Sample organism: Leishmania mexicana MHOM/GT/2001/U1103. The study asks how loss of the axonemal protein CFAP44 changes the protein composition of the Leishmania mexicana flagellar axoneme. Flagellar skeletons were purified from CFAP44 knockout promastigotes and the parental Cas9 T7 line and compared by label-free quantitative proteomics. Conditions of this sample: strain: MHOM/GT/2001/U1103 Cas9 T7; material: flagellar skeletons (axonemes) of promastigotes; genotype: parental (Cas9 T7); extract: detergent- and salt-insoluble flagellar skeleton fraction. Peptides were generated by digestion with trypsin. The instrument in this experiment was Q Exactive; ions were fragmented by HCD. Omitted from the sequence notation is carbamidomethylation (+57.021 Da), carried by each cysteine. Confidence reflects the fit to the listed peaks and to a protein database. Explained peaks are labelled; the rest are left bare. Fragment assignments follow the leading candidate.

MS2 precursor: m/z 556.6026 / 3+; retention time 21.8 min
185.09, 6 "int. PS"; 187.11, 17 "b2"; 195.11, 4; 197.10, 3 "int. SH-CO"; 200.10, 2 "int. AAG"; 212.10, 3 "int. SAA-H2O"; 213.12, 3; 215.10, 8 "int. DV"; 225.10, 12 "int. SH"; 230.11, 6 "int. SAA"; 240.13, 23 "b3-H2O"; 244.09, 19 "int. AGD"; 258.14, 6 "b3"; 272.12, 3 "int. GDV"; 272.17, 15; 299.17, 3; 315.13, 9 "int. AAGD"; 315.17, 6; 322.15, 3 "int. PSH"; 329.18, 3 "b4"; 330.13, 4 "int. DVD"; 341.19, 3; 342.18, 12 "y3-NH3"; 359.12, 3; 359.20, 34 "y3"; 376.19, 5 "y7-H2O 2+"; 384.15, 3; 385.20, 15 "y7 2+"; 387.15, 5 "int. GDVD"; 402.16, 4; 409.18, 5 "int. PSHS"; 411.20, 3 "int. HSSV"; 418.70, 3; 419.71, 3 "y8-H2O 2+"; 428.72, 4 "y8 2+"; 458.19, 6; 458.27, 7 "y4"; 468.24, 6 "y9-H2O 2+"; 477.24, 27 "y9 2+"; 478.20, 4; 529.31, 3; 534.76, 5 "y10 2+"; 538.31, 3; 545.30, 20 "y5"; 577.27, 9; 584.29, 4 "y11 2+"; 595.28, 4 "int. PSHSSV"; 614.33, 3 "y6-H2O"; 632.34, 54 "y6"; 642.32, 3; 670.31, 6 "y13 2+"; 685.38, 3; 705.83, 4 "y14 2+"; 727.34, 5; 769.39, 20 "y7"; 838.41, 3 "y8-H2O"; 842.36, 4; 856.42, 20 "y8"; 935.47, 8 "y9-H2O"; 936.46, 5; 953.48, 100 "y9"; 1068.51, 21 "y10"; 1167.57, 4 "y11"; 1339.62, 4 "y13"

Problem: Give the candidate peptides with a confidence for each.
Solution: VSAAGDVDPSHSSVPSR, high, 99%

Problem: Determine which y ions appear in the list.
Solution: y3, y4, y5, y6, y7, y8, y9, y10, y11, y13 and y14.

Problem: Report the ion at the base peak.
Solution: Ion y9 is the peak at m/z 953.48: the last 9 residues (PSHSSVPSR), charge 1+.

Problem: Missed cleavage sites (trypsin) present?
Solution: None.